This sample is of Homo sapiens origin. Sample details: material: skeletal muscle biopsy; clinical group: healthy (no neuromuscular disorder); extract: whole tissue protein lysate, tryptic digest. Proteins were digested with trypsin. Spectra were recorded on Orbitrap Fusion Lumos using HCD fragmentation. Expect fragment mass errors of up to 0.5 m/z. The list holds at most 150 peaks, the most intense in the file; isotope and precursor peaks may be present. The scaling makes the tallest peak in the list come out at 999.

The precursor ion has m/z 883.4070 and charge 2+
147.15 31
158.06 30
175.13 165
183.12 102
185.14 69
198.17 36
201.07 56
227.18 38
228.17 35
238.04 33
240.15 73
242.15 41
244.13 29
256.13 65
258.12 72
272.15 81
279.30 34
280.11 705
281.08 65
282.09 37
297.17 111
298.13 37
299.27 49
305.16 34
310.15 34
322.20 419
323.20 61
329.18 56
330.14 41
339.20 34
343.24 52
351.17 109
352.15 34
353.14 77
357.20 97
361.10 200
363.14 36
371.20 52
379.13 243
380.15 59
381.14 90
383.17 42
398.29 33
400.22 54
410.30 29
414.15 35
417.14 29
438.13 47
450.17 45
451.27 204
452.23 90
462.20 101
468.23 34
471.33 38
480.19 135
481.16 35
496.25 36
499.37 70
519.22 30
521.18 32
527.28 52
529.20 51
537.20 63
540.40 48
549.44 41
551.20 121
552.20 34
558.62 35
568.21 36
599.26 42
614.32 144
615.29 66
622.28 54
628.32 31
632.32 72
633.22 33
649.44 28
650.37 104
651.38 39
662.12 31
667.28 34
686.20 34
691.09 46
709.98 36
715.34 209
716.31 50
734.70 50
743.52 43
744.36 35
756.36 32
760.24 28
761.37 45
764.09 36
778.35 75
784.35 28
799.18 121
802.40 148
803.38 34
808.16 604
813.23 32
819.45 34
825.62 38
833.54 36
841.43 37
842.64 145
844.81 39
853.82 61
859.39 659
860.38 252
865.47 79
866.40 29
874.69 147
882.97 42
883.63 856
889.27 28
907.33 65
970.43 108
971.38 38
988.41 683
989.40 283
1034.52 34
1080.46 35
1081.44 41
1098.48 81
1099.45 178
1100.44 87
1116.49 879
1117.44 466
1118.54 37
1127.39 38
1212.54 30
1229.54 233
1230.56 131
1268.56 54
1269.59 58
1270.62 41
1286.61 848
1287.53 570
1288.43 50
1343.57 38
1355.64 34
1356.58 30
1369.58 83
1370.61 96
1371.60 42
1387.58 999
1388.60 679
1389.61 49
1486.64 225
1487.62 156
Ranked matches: {"C(triox)KVTGLQEGSTYEFR": 0.55}
Explained peaks: 1387.58 = y12, 1116.49 = y9, 1286.61 = y11, 280.11 = b2, 988.41 = y8, 1388.60 = y12 iso1, 859.39 = y7, 808.16 = y14(2+), 1287.53 = y11 iso1, 1117.44 = y9 iso1, 322.20 = y2, 989.40 = y8 iso1, 860.38 = y7 iso1, 379.13 = b3, 1229.54 = y10, 1486.64 = y13, 715.34 = y5, 451.27 = y3, 361.10 = b3-H2O, 1099.45 = y9-NH3, 175.13 = y1, 1487.62 = y13 iso1, 802.40 = y6, 874.69 = parent-H2O(2+), 614.32 = y4, 480.19 = b4, 1230.56 = y10 iso1, 351.17 = a3, 970.43 = y8-H2O, 650.37 = b6, 462.20 = b4-H2O, 1370.61 = y12-NH3, 1100.44 = y9-NH3 iso1, 1369.58 = y12-H2O, 1098.48 = y9-H2O, 778.35 = b7, 632.32 = b6-H2O, 907.33 = b8, 537.20 = b5, 380.15 = b3 iso1, 1269.59 = y11-NH3, 1268.56 = y11-H2O, 622.28 = a6, 716.31 = y5 iso1, 761.37 = b7-NH3, 1371.60 = y12-NH3 iso1, 1270.62 = y11-NH3 iso1, 651.38 = b6 iso1, 841.43 = y7-H2O, 481.16 = b4 iso1, 803.38 = y6 iso1, 305.16 = y2-NH3, 1034.52 = b10-NH3, 1212.54 = y10-NH3, 158.06 = y1-NH3, 519.22 = b5-H2O, 784.35 = y6-H2O